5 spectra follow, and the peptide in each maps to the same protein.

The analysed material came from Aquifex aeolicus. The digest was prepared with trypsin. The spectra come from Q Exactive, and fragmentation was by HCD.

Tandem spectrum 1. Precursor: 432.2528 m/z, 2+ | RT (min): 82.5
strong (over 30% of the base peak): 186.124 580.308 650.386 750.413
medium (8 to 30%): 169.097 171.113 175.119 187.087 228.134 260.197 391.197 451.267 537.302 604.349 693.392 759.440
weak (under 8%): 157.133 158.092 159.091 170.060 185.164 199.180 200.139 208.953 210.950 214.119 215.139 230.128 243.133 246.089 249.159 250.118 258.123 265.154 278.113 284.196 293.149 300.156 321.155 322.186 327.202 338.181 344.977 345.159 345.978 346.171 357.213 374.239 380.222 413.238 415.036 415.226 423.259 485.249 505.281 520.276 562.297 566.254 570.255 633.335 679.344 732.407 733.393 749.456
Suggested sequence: IGLEIYR, confident, 99%
Peak labels: 750.413: y6, 580.308: y4, 693.392: y5, 451.267: y3, 171.113: b2, 175.119: y1, 338.181: y2, 321.155: y2-NH3, 243.133: LE internal, 300.156: GLE internal, 215.139: LE-CO internal, 562.297: y4-H2O, 158.092: y1-NH3, 413.238: b4, 733.393: y6-NH3, 732.407: y6-H2O, 284.196: b3

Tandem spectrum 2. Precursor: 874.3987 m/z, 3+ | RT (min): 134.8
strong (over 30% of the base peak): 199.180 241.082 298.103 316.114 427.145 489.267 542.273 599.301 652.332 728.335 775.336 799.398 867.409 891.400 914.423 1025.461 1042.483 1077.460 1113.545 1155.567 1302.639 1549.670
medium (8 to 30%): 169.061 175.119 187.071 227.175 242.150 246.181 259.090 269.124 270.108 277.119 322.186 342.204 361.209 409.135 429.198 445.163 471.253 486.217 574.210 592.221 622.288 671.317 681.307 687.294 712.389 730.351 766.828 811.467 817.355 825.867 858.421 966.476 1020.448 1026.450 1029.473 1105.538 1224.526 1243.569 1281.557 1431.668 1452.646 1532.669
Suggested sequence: LIDEAGIVC[Carbamidomethyl]TPGNGFGEYGEGYFR, fairly confident, 90%
Peak labels: 1077.460: y9, 775.336: y14^2, 728.335: y6, 891.400: y7, 316.114: DEA internal, 1549.670: y14, 298.103: DEA-H2O internal, 542.273: b5, 599.301: b6, 199.180: a2, 1281.557: y11, 712.389: b7, 175.119: y1, 1224.526: y10, 766.828: y14-NH3^2, 227.175: b2, 342.204: b3, 322.186: y2, 1020.448: y8, 825.867: y15^2, 269.124: PGN internal, 429.198: IDEA internal, 1452.646: y13, 817.355: y15-NH3^2, 811.467: b8, 1532.669: y14-NH3, 471.253: b4, 242.150: AGI internal, 671.317: y5

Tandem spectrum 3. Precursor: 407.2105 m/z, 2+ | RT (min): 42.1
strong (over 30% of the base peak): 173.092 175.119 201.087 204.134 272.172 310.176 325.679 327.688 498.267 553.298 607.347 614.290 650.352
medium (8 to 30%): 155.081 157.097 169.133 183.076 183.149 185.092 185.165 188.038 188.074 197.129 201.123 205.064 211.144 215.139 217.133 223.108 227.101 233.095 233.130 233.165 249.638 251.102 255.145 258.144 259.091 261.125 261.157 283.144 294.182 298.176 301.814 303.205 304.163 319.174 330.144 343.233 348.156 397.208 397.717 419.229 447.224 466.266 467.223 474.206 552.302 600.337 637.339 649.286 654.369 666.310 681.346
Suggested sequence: YPSYVGK, fairly confident, 95%
Peak labels: 325.679: y6^2, 650.352: y6, 553.298: y5, 204.134: y2, 303.205: y3, 348.156: b3, 233.130: a2, 466.266: y4, 261.125: b2, 447.224: PSYV internal, 330.144: b3-H2O

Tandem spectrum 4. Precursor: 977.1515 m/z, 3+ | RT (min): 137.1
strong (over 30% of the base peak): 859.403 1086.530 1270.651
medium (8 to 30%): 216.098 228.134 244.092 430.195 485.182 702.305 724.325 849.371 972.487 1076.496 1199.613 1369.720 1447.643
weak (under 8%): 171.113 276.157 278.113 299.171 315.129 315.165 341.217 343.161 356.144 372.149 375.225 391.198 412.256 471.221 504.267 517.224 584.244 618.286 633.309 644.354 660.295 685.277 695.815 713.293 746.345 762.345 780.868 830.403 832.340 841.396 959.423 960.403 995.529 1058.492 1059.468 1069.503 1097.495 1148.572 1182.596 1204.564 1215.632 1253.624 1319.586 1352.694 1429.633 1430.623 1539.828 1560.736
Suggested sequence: TNVDSGQFGAVQDAGIVALNLPEEEVEK, confident, 99%
Peak labels: 859.403: y7, 1086.530: y9, 1270.651: y11, 1199.613: y10, 1369.720: y12, 1447.643: b15, 972.487: y8, 216.098: b2, 1076.496: b11, 849.371: b8, 702.305: b7, 244.092: QD internal, 430.195: b4, 228.134: VQ internal, 1430.623: b15-NH3, 315.165: b3, 1429.633: b15-H2O, 713.293: PEEEVE internal, 633.309: y5, 299.171: AVQ internal, 762.345: y6, 960.403: b10-NH3, 375.225: y3, 504.267: y4, 1539.828: y14, 1560.736: b16, 1069.503: y9-NH3, 1059.468: b11-NH3, 356.144: PEE internal, 372.149: QDAG internal, 841.396: y7-H2O, 517.224: b5, 171.113: AV internal, 341.217: LNL internal, 685.277: b7-NH3, 959.423: b10-H2O, 1253.624: y11-NH3, 276.157: y2, 343.161: VQD internal, 1204.564: b12, 1058.492: b11-H2O, 1352.694: y12-NH3, 315.129: QDA internal, 1182.596: y10-NH3, 1319.586: b13, 832.340: b8-NH3, 412.256: ALNL internal

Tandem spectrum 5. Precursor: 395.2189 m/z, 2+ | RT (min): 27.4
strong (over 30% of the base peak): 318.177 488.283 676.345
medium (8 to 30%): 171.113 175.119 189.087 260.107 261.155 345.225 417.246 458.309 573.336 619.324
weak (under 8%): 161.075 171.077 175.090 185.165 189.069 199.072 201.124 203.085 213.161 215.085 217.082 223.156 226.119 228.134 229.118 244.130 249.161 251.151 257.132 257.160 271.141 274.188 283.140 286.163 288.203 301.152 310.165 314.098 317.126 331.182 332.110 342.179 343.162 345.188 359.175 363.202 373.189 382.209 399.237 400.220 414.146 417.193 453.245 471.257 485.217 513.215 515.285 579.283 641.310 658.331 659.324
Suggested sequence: IGMAVGNK, confident, 99%
Peak labels: 676.345: y7, 488.283: y5, 318.177: y3, 619.324: y6, 417.246: y4, 171.113: b2, 260.107: GMA internal, 261.155: y2, 203.085: MA internal, 301.152: y3-NH3, 359.175: GMAV internal, 189.069: GM internal, 244.130: y2-NH3, 659.324: y7-NH3, 175.090: MA-CO internal, 310.165: y6^2, 161.075: GM-CO internal, 471.257: y5-NH3, 271.141: VGN internal, 400.220: y4-NH3, 373.189: b4, 342.179: AVGN internal, 399.237: y4-H2O, 228.134: AVG internal
Another precursor seems to contribute: DTDIAVR, charge 2, m/z 395.21; its peaks: 175.119: y1, 217.082: b2, 274.188: y2, 332.110: b3, 345.225: y3, 458.309: y4, 573.336: y5

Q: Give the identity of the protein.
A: LL-diaminopimelate aminotransferase (dapL, O66630).

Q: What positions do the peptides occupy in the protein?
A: YPSYVGK (65-71), IGMAVGNK (248-255), TNVDSGQFGAVQDAGIVALNLPEEEVEK (266-293), IGLEIYR (312-318), LIDEAGIVCTPGNGFGEYGEGYFR (342-365).

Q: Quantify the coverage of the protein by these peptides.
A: 74 of 387 residues (19%).